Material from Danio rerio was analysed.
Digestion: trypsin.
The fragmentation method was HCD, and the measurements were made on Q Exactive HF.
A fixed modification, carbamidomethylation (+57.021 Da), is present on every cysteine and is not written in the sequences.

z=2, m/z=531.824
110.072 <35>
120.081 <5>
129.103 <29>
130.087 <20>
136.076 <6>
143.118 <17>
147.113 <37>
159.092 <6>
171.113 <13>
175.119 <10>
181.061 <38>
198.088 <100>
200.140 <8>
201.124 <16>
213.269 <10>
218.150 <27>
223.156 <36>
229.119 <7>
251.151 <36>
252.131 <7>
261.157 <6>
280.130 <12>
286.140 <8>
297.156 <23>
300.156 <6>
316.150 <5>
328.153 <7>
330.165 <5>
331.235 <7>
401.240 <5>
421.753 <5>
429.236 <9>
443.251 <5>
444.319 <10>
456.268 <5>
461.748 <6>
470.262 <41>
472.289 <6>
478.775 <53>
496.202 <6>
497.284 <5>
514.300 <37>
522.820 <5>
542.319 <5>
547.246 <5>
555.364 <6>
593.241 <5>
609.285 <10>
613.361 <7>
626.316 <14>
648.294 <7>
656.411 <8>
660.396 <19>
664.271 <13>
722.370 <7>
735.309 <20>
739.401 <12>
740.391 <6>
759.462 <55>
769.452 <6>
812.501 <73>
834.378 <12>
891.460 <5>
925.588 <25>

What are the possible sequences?
HLGVTPAVIR
Posterior probability: 99%

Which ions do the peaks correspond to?
110.072 H immonium, 175.119 y1, 223.156 a2, 251.151 b2, 522.820 precursor-H2O²⁺, 555.364 y5, 656.411 y6, 812.501 y8, 925.588 y9

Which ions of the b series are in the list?
b2.

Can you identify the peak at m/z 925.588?
The peak at m/z 925.588 is assigned to y9, which represents the last 9 residues (LGVTPAVIR), charge 1+.